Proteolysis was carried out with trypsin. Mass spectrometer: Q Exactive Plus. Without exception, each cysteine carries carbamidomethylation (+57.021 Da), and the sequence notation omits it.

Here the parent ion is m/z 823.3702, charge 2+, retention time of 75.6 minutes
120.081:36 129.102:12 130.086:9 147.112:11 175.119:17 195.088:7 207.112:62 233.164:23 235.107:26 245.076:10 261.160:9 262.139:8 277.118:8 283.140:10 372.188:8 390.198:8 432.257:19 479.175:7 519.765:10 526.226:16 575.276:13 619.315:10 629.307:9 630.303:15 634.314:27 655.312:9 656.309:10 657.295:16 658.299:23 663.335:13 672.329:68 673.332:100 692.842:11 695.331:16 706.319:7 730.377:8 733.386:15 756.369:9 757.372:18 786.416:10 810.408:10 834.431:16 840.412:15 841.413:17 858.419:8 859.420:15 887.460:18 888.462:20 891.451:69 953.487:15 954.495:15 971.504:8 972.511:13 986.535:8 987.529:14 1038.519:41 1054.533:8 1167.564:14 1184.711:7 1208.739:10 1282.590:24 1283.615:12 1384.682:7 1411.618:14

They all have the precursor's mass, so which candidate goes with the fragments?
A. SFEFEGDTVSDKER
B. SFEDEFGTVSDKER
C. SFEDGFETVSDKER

SFEDEFGTVSDKER, listed as B.

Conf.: 99%
Fragment ions: imm. F 120.081; y1 175.119; a2 207.112; b2 235.107; y3 432.257; b4 479.175; y9²⁺ 519.765; y10-H2O²⁺ 575.276; y5 634.314; y12²⁺ 706.319; y6 733.386; y7 834.431; y8 891.451; y9 1038.519; y10 1167.564; y11 1282.590; y12 1411.618